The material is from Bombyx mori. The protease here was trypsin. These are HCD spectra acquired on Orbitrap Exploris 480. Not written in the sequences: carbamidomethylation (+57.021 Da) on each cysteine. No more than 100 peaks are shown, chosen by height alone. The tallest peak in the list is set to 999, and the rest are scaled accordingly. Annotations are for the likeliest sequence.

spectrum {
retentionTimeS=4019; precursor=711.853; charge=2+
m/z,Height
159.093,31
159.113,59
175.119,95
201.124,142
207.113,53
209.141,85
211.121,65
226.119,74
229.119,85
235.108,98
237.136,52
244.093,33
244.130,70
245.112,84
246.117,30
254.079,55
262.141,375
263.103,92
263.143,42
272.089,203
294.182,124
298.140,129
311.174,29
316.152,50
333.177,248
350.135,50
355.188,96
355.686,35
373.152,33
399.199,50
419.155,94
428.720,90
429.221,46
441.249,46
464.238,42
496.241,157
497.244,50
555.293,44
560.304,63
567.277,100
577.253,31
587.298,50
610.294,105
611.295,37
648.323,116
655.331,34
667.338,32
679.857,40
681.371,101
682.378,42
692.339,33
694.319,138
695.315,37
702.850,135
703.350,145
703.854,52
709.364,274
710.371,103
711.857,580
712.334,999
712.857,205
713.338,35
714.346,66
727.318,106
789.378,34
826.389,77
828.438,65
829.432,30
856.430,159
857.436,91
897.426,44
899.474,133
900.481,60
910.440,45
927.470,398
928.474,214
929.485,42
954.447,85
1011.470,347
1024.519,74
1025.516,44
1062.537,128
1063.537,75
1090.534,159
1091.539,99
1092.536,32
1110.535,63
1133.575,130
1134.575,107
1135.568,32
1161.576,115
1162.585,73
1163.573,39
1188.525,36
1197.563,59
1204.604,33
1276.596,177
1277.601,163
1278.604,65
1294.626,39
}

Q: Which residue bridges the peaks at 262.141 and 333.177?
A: The gap comes to 71.036. The residue that fits is alanine (A), residue mass 71.037.

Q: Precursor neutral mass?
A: Evaluating 2 × (m/z − 1.00728) gives 1421.691 Da.

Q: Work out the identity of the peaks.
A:
* 711.857 = p²⁺
* 927.470 = b8
* 262.141 = y2
* 709.364 = b6
* 333.177 = y3
* 928.474 = b8 iso1
* 1276.596 = b11
* 1277.601 = b11 iso1
* 856.430 = b7
* 1090.534 = b9
* 496.241 = y4
* 703.350 = p-H2O²⁺ iso1
* 702.850 = p-H2O²⁺
* 899.474 = a8
* 1133.575 = a10
* 1062.537 = a9
* 1161.576 = b10
* 1134.575 = a10 iso1
* 610.294 = b5
* 710.371 = b6 iso1
* 681.371 = a6
* 567.277 = y5
* 1091.539 = b9 iso1
* 235.108 = int(AY)
* 355.188 = b6²⁺
* 857.436 = b7 iso1
* 428.720 = b7²⁺
* 245.112 = y2-NH3
* 1063.537 = a9 iso1
* 1024.519 = y9
* 1162.585 = b10 iso1
* 244.130 = y2-H2O
* 714.346 = y6
* 828.438 = a7
* 1278.604 = b11 iso2
* 900.481 = a8 iso1
* 207.113 = int(AY-CO)
* 703.854 = p-H2O²⁺ iso2
* 316.152 = y3-NH3
* 399.199 = b3
* 350.135 = int(YAD)
* 497.244 = int(REPN)
* 429.221 = b7²⁺ iso1
* 910.440 = b8-NH3
* 1025.516 = y9 iso1
* 929.485 = b8 iso2
* 263.143 = y2 iso1
* 682.378 = a6 iso1
* 464.238 = b8²⁺
* 611.295 = b5 iso1
* 355.686 = b6²⁺ iso1
* 655.331 = y11²⁺
* 692.339 = b6-NH3
* 1092.536 = b9 iso2
* 246.117 = y2-NH3 iso1
* 311.174 = int(PNV)

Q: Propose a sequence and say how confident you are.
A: [Acetyl]-AREPNVFAYADK
Match probability: 0.90

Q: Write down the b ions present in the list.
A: b3, b5, b6, b7, b8, b9, b10 and b11.

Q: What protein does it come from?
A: Paralytic peptide binding protein 2 (PPBP2, B5BSX5), residues 233 to 244; the same sequence is also encoded elsewhere (other genes: 5).

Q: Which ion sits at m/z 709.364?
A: m/z 709.364, ion b6, the first 6 residues (AREPNV), charge 1+.